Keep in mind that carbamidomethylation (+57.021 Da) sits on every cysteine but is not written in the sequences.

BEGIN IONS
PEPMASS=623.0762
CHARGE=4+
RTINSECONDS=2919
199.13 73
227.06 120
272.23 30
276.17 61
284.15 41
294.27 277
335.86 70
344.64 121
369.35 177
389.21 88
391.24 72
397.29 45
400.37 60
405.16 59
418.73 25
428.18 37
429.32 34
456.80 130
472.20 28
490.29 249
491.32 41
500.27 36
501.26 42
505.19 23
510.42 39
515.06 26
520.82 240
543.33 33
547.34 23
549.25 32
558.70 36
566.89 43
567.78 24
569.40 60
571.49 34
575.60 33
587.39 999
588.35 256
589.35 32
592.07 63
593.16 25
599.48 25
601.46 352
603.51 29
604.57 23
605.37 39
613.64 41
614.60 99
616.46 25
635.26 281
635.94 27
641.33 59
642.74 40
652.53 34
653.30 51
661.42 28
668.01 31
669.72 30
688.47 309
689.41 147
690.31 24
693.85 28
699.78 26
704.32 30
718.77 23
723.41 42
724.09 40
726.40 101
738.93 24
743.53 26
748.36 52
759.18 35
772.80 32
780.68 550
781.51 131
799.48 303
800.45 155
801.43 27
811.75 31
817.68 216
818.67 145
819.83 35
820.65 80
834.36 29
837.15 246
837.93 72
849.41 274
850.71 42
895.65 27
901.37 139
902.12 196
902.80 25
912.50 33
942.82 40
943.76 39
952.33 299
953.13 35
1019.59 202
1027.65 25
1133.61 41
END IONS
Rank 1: IREVLDRHDFYDIETPTLTR
Confidence in the match: 0.99
Modified residues: none
Formula: C110H173N31O35
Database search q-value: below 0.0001
Observed mass: 2488.276 Da
Stretches of unproven order: I1-D6, R7-H8, D9-F10, Y11-D12, T19-R20
Identified fragments: 587.39 (y5); 780.68 (b12++); 601.46 (b14+++); 688.47 (y6); 799.48 (y7-H2O); 952.33 (b15++); 635.26 (b15+++); 294.27 (y5++); 588.35 (y5 13C); 490.29 (y4); 837.15 (b13++); 520.82 (b12+++); 1019.59 (b8); 689.41 (y6 13C); 901.37 (b14++); 344.64 (y6++); 726.40 (b6); 389.21 (y3); 276.17 (y2); 569.40 (y5-H2O); 641.33 (b10++); 491.32 (y4 13C); 912.50 (y8-H2O)

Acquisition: Species of origin: Cutibacterium granulosum DSM 20700. The digest was prepared with trypsin. MS/MS on Orbitrap Fusion Lumos, fragmentation by CID. MS2 resolution: low (0.5 m/z tolerance).